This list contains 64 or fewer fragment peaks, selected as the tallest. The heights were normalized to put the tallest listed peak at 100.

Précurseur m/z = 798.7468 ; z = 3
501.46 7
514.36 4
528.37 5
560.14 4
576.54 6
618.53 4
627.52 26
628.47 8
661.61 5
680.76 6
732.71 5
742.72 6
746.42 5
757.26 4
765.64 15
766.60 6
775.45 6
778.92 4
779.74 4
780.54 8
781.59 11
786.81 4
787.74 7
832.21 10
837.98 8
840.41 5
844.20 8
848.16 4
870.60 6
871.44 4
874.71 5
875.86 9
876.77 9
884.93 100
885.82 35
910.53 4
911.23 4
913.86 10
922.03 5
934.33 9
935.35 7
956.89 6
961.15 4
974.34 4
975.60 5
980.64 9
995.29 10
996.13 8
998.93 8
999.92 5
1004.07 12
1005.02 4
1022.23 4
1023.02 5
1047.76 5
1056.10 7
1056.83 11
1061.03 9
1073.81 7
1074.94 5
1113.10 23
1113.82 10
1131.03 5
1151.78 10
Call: AVIDEVPWYGLEQEYTLLQK
Reliability: uncertain, 50%
Next best: AVIDEVPWYGIEQEYTLLQK (uncertain, 50%)
Precursor neutral mass: 2393.219 Da
Explained peaks for the first candidate:
ion	m/z
y4	501.46
y6	765.64
y9	1151.78
y11²⁺	661.61
y14²⁺	884.93
y15²⁺	934.33
y16²⁺	998.93
b5	528.37
b6	627.52
b8	910.53
b9	1073.81
b17²⁺	1004.07
b18²⁺	1061.03
b17-H2O²⁺	995.29
b6+i	628.47
y6+i	766.60
b9+i	1074.94

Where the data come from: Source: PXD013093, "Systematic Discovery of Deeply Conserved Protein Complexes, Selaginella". The biological material was derived from Selaginella moellendorffii. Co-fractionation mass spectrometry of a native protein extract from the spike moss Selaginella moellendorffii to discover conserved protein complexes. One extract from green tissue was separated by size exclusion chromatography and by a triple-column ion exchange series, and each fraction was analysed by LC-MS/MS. Sample conditions: run type: fraction series; material: green tissue; extract: native protein extract, size exclusion chromatography; fraction: SEC fraction 03. Proteins were cut into peptides with trypsin. Spectrometer: Orbitrap Fusion Lumos. Expect fragment mass errors of up to 0.5 m/z.